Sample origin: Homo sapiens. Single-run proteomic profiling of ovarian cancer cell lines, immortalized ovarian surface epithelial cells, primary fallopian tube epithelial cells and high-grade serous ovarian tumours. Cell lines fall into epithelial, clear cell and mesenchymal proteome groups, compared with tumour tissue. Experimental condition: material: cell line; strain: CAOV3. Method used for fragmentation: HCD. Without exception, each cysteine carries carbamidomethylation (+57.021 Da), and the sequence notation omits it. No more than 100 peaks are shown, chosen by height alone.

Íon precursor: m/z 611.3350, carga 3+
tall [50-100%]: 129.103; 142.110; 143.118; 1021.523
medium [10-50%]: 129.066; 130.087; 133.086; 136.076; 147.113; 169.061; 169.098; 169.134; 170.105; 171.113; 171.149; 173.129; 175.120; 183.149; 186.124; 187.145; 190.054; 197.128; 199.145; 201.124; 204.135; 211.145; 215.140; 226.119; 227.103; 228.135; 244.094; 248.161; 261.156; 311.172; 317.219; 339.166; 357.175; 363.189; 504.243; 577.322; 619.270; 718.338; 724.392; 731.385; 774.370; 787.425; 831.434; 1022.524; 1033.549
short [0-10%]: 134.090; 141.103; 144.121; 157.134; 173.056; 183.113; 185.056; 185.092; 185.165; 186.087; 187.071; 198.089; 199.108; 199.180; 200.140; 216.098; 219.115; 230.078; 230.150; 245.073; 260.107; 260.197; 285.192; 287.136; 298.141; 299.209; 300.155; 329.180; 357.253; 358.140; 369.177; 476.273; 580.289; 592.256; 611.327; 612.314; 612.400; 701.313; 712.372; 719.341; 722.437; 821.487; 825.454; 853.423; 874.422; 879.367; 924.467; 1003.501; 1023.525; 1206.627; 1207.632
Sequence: GLEGGLVGKPAEFTIDTK [very high, 99%]
Elemental formula: C82H134N20O27
Bonds covered: 13 of 17
Organism: Homo sapiens
Measured neutral mass: 1830.983 Da
Order taken from the database: G1-L2, G5-V7, G8-K9
Fragment assignments:
- y1, 147.113
- y2, 248.161
- y3, 363.189
- y4, 476.273
- y5, 577.322
- y6, 724.392
- y7, 853.423
- y8, 924.467
- y9, 1021.523
- y11, 1206.627
- y16++, 831.434
- b2, 171.113
- b3, 300.155
- b4, 357.175
- y1-H2O, 129.103
- y1-NH3, 130.087
- y2-H2O, 230.150
- y9-H2O, 1003.501
- b4-H2O, 339.166
- a2, 143.118
- a4, 329.180
- internal-GGL, 228.135
- internal-EGG, 244.094
- internal-VGK, 285.192
- internal-PAE, 298.141
- a2 13C, 144.121
- y9 13C, 1022.524
- y9 13C2, 1023.525
- y11 13C, 1207.632